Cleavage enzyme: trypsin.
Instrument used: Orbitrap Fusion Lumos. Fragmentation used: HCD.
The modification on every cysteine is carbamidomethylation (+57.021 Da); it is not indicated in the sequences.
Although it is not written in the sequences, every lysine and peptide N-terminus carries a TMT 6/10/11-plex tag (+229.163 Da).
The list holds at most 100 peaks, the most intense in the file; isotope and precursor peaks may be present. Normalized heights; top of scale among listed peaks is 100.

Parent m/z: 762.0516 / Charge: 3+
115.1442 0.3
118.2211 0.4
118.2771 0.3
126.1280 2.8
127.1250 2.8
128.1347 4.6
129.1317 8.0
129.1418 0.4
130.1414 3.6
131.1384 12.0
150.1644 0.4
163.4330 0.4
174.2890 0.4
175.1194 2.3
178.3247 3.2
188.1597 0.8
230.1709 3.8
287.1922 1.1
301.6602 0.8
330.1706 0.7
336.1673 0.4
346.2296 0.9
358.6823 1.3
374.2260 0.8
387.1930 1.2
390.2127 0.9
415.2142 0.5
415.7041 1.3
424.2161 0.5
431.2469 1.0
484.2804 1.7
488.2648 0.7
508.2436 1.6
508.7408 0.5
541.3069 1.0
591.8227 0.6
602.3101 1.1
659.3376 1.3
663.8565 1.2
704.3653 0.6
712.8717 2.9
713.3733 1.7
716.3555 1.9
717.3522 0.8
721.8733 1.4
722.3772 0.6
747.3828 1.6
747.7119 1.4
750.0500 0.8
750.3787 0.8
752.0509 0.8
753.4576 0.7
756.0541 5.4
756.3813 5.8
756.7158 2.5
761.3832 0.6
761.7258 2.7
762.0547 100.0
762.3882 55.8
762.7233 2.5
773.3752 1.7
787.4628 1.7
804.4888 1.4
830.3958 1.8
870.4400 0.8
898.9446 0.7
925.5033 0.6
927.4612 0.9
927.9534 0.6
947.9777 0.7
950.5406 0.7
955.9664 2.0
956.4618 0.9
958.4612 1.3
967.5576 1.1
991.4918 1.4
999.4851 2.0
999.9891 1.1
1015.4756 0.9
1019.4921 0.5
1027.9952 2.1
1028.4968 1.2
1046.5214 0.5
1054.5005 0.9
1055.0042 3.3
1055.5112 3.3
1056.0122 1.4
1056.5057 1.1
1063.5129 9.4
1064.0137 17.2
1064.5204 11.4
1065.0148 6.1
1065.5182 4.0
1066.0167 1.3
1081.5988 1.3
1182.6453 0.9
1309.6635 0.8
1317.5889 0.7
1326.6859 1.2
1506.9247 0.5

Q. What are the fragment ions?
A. 175.1194 y1 +R | 390.2127 y3 +SQ | 804.4888 y5 +GK | 967.5576 y6 +Y | 484.2804 y6²⁺ | 1081.5988 y7 +N | 541.3069 y7²⁺ | 1182.6453 y8 +T | 591.8227 y8²⁺ | 1326.6859 y10 +GS | 663.8565 y10²⁺ | 870.4400 y16²⁺ | 898.9446 y17²⁺ +G | 927.4612 y18²⁺ +G | 955.9664 y19²⁺ +G | 999.4851 y20²⁺ +S | 287.1922 b1 +G | 374.2260 b2 +S | 431.2469 b3 +G | 488.2648 b4 +G | 602.3101 b6 +GG | 659.3376 b7 +G | 716.3555 b8 +G | 773.3752 b9 +G | 830.3958 b10 +G | 958.4612 b11 +Q | 1015.4756 b12 +G | 1317.5889 b15 +STN | 947.9777 b18²⁺ +YGK | 991.4918 b19²⁺ +S | 787.4628 y5-NH3 | 950.5406 y6-NH3 | 1309.6635 y10-NH3 | 747.3828 y12-H2O²⁺ | 1046.5214 b20-H2O²⁺ | 346.2296 a2 | 756.0541 prec-H2O³⁺ | 762.0547 prec³⁺ | 230.1709 intact tag | 126.1280 reporter | 127.1250 reporter | 128.1347 reporter | 129.1317 reporter | 129.1418 reporter | 130.1414 reporter | 131.1384 reporter | 717.3522 b8 13C | 762.3882 prec³⁺ 13C | 762.7233 prec³⁺ 13C2 | 956.4618 y19²⁺ 13C | 999.9891 y20²⁺ 13C

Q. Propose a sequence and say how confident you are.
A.
1) GSGGGGGGGGQGSTNYGKSQR, probability 0.99

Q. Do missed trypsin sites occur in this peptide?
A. The peptide has 1, after K18.